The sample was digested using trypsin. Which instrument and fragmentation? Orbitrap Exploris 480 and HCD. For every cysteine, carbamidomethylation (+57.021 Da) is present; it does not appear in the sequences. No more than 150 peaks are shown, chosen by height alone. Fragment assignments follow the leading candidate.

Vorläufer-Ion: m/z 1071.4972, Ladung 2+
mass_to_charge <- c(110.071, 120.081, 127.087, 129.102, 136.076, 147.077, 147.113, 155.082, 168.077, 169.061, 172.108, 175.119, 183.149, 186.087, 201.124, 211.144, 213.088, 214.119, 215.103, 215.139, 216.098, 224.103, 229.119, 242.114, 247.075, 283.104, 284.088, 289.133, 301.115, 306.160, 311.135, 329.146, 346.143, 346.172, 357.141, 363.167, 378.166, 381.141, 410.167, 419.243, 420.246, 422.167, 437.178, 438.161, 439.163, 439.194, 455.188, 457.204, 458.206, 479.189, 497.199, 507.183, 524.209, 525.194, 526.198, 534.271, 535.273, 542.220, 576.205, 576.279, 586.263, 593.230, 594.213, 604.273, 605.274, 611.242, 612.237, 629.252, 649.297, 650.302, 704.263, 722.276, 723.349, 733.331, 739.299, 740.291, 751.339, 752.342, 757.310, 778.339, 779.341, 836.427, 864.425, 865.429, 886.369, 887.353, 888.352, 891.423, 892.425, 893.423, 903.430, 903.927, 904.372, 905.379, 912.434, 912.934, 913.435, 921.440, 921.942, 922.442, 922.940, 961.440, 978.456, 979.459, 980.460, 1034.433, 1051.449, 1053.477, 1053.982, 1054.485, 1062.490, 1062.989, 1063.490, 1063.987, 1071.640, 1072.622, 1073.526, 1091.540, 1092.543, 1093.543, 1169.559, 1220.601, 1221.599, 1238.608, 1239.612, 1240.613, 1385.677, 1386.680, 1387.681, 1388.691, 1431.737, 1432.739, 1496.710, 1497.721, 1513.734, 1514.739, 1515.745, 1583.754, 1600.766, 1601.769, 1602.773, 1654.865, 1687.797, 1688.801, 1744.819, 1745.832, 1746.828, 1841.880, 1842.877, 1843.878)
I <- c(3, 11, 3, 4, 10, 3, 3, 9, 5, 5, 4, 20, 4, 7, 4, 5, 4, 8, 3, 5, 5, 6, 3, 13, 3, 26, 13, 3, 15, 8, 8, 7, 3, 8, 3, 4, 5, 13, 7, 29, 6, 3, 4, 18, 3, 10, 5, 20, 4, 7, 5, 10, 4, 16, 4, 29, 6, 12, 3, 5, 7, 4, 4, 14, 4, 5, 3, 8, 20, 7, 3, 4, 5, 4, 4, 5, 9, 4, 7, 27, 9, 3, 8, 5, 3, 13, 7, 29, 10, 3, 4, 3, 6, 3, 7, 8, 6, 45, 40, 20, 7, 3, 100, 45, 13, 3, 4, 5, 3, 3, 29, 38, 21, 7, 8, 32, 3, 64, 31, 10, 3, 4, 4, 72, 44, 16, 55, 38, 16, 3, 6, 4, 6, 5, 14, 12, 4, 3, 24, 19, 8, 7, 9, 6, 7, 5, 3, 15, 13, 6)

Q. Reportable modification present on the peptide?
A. The answer is no.

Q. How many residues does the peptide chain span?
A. A total of 19 residues.

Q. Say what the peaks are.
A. 978.456 (y8+) | 1238.608 (y10+) | 1091.540 (y9+) | 1385.677 (y11+) | 979.459 (y8+ 13C) | 921.440 (y16++) | 1239.612 (y10+ 13C) | 921.942 (y16++ 13C) | 1062.989 (parent-H2O++ 13C) | 1386.680 (y11+ 13C) | 1092.543 (y9+ 13C) | 534.271 (y4+) | 891.423 (y7+) | 419.243 (y3+) | 1062.490 (parent-H2O++) | 778.339 (y6+) | 283.104 (b3-H2O+) | 1600.766 (y13+) | 1063.490 (parent-H2O++ 13C2) | 175.119 (y1+) | 922.442 (y16++ 13C2) | 457.204 (PGSSQ internal) | 649.297 (y5+) | 1601.769 (y13+ 13C) | 438.161 (b5-NH3+) | 1240.613 (y10+ 13C2) | 525.194 (b6-NH3+) | 1387.681 (y11+ 13C2) | 301.115 (b3+) | 1841.880 (y16+) | 1513.734 (y12+) | 604.273 (PGSSQF internal) | 242.114 (PGS internal) | 381.141 (b4-NH3+) | 1842.877 (y16+ 13C) | 284.088 (b3-NH3+) | 980.460 (y8+ 13C2) | 887.353 (b9-NH3+) | 1514.739 (y12+ 13C) | 542.220 (b6+) | 120.081 (imm(F)) | 1093.543 (y9+ 13C2) | 892.425 (y7+ 13C) | 779.341 (y6+ 13C) | 1687.797 (y14+) | 155.082 (PG internal) | 912.934 (y16-H2O++ 13C) | 629.252 (b7+) | 1602.773 (y13+ 13C2) | 306.160 (y2+) | 912.434 (y16-H2O++) | 757.310 (b8+) | 1063.987 (parent-H2O++ 13C3) | 186.087 (b2+) | 1744.819 (y15+) | 650.302 (y5+ 13C) | 922.940 (y16++ 13C3) | 329.146 (PGSS internal) | 888.352 (b9-NH3+ 13C) | 1843.878 (y16+ 13C2) | 913.435 (y16-H2O++ 13C2) | 1688.801 (y14+ 13C) | 1496.710 (y12-NH3+) | 420.246 (y3+ 13C) | 224.103 (PGS-H2O internal) | 904.372 (b9+) | 535.273 (y4+ 13C) | 216.098 (SQ internal) | 611.242 (b7-H2O+) | 1497.721 (y12-NH3+ 13C) | 169.061 (b2-NH3+) | 1745.832 (y15+ 13C) | 168.077 (b2-H2O+) | 740.291 (b8-NH3+) | 455.188 (b5+) | 458.206 (PGSSQ internal 13C) | 524.209 (b6-H2O+) | 739.299 (b8-H2O+) | 201.124 (LS internal) | 605.274 (PGSSQF internal 13C) | 1051.449 (b10+) | 1220.601 (y10-H2O+) | 363.167 (SQF internal) | 1515.745 (y12+ 13C2) | 437.178 (b5-H2O+) | 526.198 (b6-NH3+ 13C) | 1221.599 (y10-H2O+ 13C) | 213.088 (DP internal) | 1388.691 (y11+ 13C3) | 893.423 (y7+ 13C2) | 905.379 (b9+ 13C) | 229.119 (DL internal) | 886.369 (b9-H2O+) | 357.141 (DPGS internal) | 1073.526 (y9-H2O+) | 1583.754 (y13-NH3+) | 1746.828 (y15+ 13C2) | 127.087 (PG-CO internal) | 439.163 (b5-NH3+ 13C) | 289.133 (y2-NH3+)

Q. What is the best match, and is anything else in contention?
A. QGDPGSSQFFLSLEDDLMR
ID confidence: very high

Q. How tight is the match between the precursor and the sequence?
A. The theoretical value, m/z 1071.4940, yields a relative error of +2.9 ppm.

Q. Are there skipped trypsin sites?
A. No missed sites.